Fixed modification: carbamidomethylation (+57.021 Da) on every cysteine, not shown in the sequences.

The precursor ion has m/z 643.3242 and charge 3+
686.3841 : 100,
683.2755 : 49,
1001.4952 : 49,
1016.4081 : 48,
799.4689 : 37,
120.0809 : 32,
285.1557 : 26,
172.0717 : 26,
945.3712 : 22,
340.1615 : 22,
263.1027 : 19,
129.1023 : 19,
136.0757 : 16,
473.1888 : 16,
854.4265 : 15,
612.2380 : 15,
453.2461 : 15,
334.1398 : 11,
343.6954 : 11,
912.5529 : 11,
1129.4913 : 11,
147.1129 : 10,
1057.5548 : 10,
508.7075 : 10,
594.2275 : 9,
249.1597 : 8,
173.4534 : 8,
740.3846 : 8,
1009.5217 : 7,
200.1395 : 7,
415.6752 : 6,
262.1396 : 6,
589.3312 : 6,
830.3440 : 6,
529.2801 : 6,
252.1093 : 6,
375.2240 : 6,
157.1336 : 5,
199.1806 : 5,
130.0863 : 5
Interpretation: NHDSSAAFDAILPNQISK
Reliability: 0.99
PTMs: none; Monoisotopic mass: 1926.9436 Da; Error: +3.7 ppm; Intensity explained: 70%; Bonds covered: 10 of 17; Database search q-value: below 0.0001
Annotated peaks:
Imm-F	120.0809
y1-H2O	129.1023
y1-NH3	130.0863
y1	147.1129
b2	252.1093
internal-FD	263.1027
internal-AFD	334.1398
internal-PNQ	340.1615
y6++	343.6954
b8++	415.6752
internal-LPNQ	453.2461
b9++	473.1888
b10++	508.7075
y5	589.3312
b6-H2O	594.2275
b6	612.2380
b7	683.2755
y6	686.3841
y7	799.4689
b8	830.3440
y8	912.5529
b9	945.3712
b10	1016.4081
b11	1129.4913

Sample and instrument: The study covers Sulfurospirillum multivorans and Sulfurospirillum cavolei NBRC 109482. Cells lysed by bead mill; crude extract run briefly into SDS gel, band excised, reduced, alkylated, trypsin digested, ZipTip desalted; nano-LC C18 90 min gradient, Orbitrap Fusion DDA with HCD. Conditions of this sample: material: cells; extract: crude extract, short SDS gel cleanup. Digestion protease: trypsin. MS instrument: Orbitrap Fusion | fragmentation: HCD.